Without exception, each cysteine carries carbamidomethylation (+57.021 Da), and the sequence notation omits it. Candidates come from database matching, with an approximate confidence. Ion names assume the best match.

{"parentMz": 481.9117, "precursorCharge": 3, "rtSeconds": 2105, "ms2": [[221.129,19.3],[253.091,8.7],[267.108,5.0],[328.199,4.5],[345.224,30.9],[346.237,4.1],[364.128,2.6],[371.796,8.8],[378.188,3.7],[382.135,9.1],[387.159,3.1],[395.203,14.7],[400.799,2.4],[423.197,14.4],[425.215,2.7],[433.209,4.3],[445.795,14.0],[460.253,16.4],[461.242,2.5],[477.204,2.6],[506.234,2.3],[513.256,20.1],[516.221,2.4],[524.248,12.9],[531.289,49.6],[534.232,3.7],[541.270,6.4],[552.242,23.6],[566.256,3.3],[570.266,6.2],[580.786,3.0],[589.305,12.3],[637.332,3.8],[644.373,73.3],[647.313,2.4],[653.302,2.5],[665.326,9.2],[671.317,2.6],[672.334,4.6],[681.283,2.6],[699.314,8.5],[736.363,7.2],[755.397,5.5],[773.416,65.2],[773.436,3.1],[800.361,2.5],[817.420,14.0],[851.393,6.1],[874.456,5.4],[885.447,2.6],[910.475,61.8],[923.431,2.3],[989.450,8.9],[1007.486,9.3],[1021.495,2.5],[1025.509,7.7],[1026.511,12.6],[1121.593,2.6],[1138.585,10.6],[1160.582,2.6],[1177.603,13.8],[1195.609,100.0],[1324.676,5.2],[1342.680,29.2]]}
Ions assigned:
  345.224 y3 +AVR
  460.253 y4 +D
  531.289 y5 +A
  644.373 y6 +I
  773.416 y7 +E
  910.475 y8 +H
  1025.509 y9 +D
  513.256 y9^2
  1138.585 y10 +L
  1195.609 y11 +G
  1342.680 y12 +F
  671.317 b6
  800.361 b7 +E
  328.199 y3-NH3
  1007.486 y9-H2O
  1177.603 y11-H2O
  589.305 y11-H2O^2
  1324.676 y12-H2O
  653.302 b6-H2O
  221.129 a2
  253.091 int(DH)
  267.108 int(HE)
  364.128 int(DHE-H2O)
  382.135 int(DHE)
  423.197 int(GLDH)
  433.209 int(FGLD)
Assignment: TFGLDHEIADAVR
Reliability: firm, 99%
Also possible: none
PTMs: none | Formula: C63H98N18O21 | Share of listed intensity explained: 72% | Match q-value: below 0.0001 | Protein: Glycine--tRNA ligase beta subunit (glyS, A0A0H3C804) | Taxon: Caulobacter vibrioides

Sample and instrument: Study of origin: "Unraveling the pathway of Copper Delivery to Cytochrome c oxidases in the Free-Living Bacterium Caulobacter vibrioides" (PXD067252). The sample is from Caulobacter vibrioides NA1000. Digestion of the proteins employed trypsin. The mass spectrometer used for acquisition was timsTOF Pro.